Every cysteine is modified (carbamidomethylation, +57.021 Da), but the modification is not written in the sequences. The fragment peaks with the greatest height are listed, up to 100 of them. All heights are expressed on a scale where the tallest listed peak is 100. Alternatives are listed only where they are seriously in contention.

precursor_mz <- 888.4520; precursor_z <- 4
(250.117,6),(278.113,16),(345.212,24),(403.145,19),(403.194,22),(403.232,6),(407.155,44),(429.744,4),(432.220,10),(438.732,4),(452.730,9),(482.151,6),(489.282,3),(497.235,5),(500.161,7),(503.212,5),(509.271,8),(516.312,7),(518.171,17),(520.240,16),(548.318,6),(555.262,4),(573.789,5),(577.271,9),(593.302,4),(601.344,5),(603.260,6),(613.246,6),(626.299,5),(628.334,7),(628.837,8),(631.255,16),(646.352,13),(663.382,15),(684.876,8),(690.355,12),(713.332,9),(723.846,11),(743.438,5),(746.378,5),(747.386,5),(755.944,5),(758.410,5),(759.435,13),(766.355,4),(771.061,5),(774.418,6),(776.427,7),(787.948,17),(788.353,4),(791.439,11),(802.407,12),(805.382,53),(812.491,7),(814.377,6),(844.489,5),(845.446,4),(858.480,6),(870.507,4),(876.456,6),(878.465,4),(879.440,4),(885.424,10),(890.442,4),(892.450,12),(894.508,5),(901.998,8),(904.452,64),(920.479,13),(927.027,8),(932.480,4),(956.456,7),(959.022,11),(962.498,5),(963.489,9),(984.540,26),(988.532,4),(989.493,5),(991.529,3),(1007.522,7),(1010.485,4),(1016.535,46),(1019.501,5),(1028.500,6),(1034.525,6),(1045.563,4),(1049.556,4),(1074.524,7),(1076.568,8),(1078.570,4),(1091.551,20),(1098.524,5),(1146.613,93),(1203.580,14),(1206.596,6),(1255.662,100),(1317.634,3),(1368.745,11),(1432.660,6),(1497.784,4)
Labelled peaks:
555.262 → y5+
626.299 → y6+
713.332 → y7+
747.386 → b21+++
771.061 → b22+++
814.377 → y8+
885.424 → y9+
932.480 → y21-NH3++
956.456 → y10+
989.493 → y22++
1019.501 → b19-H2O++
1028.500 → b19++
1098.524 → y12+
ID: LLHTFENISSESSKPAINSIAAAAAAAATSAGHADR
Confidence: 0.90
Mods: none | Theoretical neutral mass: 3549.7812 Da | Share of listed intensity explained: 7% | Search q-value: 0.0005 | Measured neutral mass: 3549.779 Da | Order not shown by the fragments: L1-K14, P15-S19, I20-A21, G32-R36

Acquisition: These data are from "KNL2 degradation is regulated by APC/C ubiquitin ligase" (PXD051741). Source organism: Arabidopsis thaliana. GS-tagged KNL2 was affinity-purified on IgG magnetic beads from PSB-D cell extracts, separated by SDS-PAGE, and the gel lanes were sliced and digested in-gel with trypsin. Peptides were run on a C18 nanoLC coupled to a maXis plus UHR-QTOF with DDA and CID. Sample conditions: extract: IgG bead affinity purification, in-gel tryptic digest. Digestion protease: trypsin. Acquired on maXis.